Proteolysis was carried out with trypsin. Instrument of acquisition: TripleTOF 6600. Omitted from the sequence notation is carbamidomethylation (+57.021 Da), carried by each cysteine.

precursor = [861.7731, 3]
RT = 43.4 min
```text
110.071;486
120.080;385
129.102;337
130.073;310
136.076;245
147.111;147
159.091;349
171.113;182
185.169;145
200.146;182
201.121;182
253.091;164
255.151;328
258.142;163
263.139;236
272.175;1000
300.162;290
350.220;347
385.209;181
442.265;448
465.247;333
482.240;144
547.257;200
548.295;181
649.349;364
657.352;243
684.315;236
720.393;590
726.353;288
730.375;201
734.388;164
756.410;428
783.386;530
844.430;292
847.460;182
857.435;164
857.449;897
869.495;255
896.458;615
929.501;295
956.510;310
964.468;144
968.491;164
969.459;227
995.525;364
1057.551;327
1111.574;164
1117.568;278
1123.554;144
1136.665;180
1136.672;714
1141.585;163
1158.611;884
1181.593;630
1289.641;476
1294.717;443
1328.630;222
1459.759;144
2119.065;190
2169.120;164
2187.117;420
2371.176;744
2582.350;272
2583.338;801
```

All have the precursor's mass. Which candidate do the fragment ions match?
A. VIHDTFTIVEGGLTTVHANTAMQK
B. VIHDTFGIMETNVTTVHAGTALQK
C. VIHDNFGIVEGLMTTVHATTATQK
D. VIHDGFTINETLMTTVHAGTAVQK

Best fit: C

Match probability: 90%
Peak assignments:
110.071  H immonium
120.080  F immonium
129.102  y1-18
147.111  y1
171.113  int(GI)
201.121  int(TV)
253.091  int(HD)
258.142  y2-17
350.220  b3
465.247  b4
548.295  y5
649.349  y6
720.393  y7
726.353  b6
730.375  y14^2
783.386  b7
844.430  y16^2
857.449  y8
896.458  b8
929.501  y18^2
956.510  y9
995.525  b9
1057.551  y10
1117.568  y21^2
1141.585  y11-17
1158.611  y11
1181.593  b11
1289.641  y12
1459.759  y14
2119.065  y20
2371.176  y22